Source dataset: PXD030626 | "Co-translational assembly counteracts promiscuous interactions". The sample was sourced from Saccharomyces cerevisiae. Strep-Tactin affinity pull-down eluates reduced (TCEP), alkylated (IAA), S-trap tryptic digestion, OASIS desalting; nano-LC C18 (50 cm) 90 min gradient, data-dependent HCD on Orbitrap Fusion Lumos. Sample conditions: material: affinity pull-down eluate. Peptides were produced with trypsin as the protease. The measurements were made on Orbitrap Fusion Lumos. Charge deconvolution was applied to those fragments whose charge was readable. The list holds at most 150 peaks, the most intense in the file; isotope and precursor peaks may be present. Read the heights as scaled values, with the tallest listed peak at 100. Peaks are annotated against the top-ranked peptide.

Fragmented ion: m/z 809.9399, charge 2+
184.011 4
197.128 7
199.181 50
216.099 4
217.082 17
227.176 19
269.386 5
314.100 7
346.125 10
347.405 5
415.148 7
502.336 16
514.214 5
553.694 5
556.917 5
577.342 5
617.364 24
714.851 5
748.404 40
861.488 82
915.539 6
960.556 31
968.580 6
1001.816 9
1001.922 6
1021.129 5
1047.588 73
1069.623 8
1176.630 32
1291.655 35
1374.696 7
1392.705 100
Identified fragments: {"199.181": "a2", "217.082": "internal-TD", "227.176": "b2", "346.125": "internal-TDE", "502.336": "y4", "617.364": "y5", "748.404": "y6", "861.488": "y7", "960.556": "y8", "1047.588": "y9", "1176.630": "y10", "1291.655": "y11", "1374.696": "y12-H2O", "1392.705": "y12"}
What it could be:
1) LITDESVLMDLLTR (0.99)
Mods: none; Monoisotopic mass: 1617.8648 Da; Matched intensity: 84%; Bonds covered: 9 of 13; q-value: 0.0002; Source protein: E3 ubiquitin-protein ligase TOM1 (TOM1, Q03280); Position in protein: 2609-2622; Observed mass: 1617.865 Da